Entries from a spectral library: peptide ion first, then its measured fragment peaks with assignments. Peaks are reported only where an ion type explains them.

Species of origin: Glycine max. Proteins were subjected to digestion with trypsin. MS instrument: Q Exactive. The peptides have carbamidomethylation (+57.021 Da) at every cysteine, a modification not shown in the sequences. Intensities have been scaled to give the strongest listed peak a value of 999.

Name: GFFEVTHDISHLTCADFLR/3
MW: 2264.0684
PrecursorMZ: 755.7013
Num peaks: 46
175.119 410 y_1
177.102 835 a_2
197.103 70 int SH-CO
201.124 166 int VT
205.097 360 b_2
223.155 83 int HL-CO
225.099 115 int SH
229.118 76 int EV
239.114 263 int TH
249.123 263 int FE-CO
251.151 78 int HL
253.093 365 int HD
271.177 79 y_2-NH3
277.119 534 int FE
288.203 66 y_2
334.140 104 int ADF
336.130 72 int THD-H2O
338.182 164 int VTH
347.101 110 int CAD
352.165 281 b_3
354.141 372 int THD
366.178 104 int HDI
376.186 83 int FEV
435.272 774 y_3
453.210 328 a_4
467.224 138 int EVTH
481.207 153 b_4
550.298 146 y_4
566.782 100 y_9^2+
621.335 169 y_5
724.352 96 y_12^2+
781.366 453 y_6
784.376 68 y_13-NH3^2+
792.884 123 y_13^2+
843.401 117 y_14^2+
882.414 999 y_7
933.415 122 b_8
995.499 569 y_8
1115.524 157 b_10-H2O
1132.558 266 y_9
1133.552 274 y_9 M+1
1201.573 95 y_10-H2O
1219.587 418 y_10
1332.667 188 y_11
1333.675 189 y_11 M+1
1447.691 224 y_12
How sure: firm

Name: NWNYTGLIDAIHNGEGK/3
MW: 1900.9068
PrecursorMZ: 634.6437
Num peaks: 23
136.076 675 imm(Y)
147.113 117 y_1
159.092 999 imm(W)
187.087 175 y_4-NH3^2+
204.135 320 y_2
272.160 191 int TGL
273.135 922 a_2
283.119 181 b_2-H2O
284.103 442 b_2-NH3
301.130 394 b_2
321.155 97 y_6^2+
390.199 259 y_4
415.173 97 b_3
438.174 203 int HNGE
504.242 538 y_5
623.286 98 y_6-H2O
624.272 107 y_6-NH3
641.300 727 y_6
754.384 87 y_7
825.421 272 y_8
940.443 564 y_9
1053.529 269 y_10
1223.640 109 y_12
How sure: firm

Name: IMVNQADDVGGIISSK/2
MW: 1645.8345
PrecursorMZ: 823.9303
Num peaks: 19
129.102 157 y_1-H2O
130.087 65 y_1-NH3
147.113 147 y_1
214.119 179 int VGG
217.137 999 a_2
228.134 166 int GGI
234.145 168 y_2
245.132 832 b_2
314.147 48 int NQA
321.178 585 y_3
342.178 67 int VNQ
345.160 69 int MVN
434.260 309 y_4
547.351 52 y_5
661.390 348 y_7
760.450 155 y_8
875.489 51 y_9
990.511 168 y_10
1061.554 232 y_11
How sure: firm